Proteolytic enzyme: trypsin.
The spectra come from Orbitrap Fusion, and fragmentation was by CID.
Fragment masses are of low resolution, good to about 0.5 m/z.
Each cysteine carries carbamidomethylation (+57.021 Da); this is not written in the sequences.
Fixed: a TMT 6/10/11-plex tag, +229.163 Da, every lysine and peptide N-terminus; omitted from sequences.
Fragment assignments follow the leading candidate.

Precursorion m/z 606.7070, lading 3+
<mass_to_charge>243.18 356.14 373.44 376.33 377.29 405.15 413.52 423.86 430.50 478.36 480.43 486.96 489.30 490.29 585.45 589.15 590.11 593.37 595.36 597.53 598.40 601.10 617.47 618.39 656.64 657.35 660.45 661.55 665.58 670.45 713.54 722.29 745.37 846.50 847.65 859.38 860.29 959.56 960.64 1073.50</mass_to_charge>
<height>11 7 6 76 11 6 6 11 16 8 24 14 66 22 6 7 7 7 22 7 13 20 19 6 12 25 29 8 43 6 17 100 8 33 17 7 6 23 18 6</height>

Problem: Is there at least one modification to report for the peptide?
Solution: No reportable modification.

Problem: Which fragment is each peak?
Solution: y1 at 376.33; y2 at 489.30; y3 at 617.47; y4(2+) at 373.44; y5 at 859.38; y5(2+) at 430.50; y6(2+) at 486.96; b4 at 660.45; b5 at 846.50; b5(2+) at 423.86; b6 at 959.56; b6(2+) at 480.43; b7 at 1073.50; b9(2+) at 665.58; b10(2+) at 722.29; b9-18(2+) at 656.64; y4 or y10(2+) at 745.37; y1+i at 377.29; y2+i at 490.29; y3+i at 618.39; b4+i at 661.55; b5+i at 847.65; b6+i at 960.64

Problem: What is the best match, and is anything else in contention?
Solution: VFALWINQQLK
Probability correct: 99%

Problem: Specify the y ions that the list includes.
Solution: y1, y2, y3, y4, y5 and y6.